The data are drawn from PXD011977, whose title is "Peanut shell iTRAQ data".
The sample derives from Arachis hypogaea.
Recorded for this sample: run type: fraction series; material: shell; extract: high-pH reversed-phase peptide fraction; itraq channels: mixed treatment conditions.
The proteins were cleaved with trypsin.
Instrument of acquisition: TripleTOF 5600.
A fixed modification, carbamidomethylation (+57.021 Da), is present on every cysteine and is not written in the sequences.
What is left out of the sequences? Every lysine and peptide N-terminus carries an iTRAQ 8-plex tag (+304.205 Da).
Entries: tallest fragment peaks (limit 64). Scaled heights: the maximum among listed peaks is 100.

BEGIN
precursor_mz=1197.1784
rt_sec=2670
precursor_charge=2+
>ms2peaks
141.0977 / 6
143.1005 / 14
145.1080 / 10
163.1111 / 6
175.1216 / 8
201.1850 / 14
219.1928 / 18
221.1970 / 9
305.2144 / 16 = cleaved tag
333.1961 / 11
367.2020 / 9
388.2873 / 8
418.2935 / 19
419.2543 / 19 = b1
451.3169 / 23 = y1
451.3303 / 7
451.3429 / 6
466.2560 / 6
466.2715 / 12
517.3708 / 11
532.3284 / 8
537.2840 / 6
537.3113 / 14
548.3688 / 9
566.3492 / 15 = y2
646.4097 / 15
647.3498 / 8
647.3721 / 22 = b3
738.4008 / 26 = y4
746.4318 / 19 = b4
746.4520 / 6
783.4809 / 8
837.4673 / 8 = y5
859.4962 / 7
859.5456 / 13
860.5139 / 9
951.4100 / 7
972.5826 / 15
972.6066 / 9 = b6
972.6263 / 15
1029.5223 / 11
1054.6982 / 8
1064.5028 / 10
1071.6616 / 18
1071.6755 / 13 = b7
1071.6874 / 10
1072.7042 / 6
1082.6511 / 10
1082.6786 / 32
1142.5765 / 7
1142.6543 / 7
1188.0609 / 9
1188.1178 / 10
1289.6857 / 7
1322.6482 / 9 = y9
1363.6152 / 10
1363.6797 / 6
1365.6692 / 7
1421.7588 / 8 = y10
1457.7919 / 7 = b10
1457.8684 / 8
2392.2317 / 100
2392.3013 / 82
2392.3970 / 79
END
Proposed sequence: NIDVLLVEQEVVGDDK
ID confidence: 99%
Other candidates: none
PTMs: only the fixed ones
Calculated monoisotopic mass: 2392.3311 Da
Error: +4.7 ppm
Backbone bonds with an ion: 10 of 15
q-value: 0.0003
Observed mass: 2392.342 Da
Stretches of unproven order: I2-D3, E8-E10, G13-D14